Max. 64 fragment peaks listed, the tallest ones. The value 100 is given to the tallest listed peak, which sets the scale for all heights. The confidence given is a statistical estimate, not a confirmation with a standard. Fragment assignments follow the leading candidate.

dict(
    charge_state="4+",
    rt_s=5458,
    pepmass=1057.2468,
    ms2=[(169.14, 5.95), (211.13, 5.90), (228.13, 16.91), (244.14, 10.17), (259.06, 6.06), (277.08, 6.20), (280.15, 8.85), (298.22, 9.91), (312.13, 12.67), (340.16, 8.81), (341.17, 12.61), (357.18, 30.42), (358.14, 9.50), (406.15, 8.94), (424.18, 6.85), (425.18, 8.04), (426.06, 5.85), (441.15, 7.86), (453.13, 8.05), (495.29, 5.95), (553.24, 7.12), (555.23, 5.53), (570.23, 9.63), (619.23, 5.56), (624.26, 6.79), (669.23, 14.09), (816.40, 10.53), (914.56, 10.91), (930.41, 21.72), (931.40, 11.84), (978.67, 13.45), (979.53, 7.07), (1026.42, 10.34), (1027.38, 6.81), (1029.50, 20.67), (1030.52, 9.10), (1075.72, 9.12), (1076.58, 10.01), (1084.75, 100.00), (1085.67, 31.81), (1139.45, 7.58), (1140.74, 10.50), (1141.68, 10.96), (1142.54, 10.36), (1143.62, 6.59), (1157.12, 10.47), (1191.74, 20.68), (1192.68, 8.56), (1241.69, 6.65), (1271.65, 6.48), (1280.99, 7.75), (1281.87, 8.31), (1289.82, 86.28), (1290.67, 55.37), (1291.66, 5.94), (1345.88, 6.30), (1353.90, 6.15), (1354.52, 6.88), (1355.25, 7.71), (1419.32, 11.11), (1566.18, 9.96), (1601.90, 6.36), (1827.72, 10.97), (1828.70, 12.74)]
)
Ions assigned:
312.13,y(2) +HR
441.15,y(3) +E
570.23,y(4) +E
669.23,y(5) +V
816.40,y(6) +F
930.41,y(7) +N
1029.50,y(8) +V
1142.54,y(9) +I
1271.65,y(10) +E
1827.72,y(15)
914.56,y(15)(2+)
978.67,y(16)(2+) +K
1084.75,y(18)(2+) +PD
1191.74,y(20)(2+) +TI
1289.82,y(22)(2+) +PV
1566.18,y(26)(2+)
228.13,b(2) +LN
357.18,b(3) +E
424.18,y(3)-17
553.24,y(4)-17
1075.72,y(18)-18(2+)
211.13,b(2)-17
340.16,b(3)-17
453.13,b(4)-17
358.14,b(3)+i
931.40,y(7)+i
1030.52,y(8)+i
1143.62,y(9)+i
1828.70,y(15)+i
Sequences that fit:
- LNEIDFYEAFM[+15.9949]EEPVTIPDKPNSEEEIVNFVEEHR as its M+1 isotope - 45%
- LNEIDFYEAFM[+15.9949]EEPVTIPDKPN[+0.9840]SEEEIVNFVEEHR - 30%
The 1 Da shift has two readings: isotope or deamidation.
Neutral mass: 4224.958 Da (M+1 peak)

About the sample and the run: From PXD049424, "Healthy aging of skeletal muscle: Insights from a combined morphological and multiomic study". The sample analysed here came from Homo sapiens. Sample details: material: skeletal muscle biopsy; clinical group: healthy (no neuromuscular disorder); extract: whole tissue protein lysate, tryptic digest. Proteolysis: trypsin. Instrument used: Orbitrap Fusion Lumos. Fragmentation used: HCD. Fragment m/z values are accurate only to about 0.5.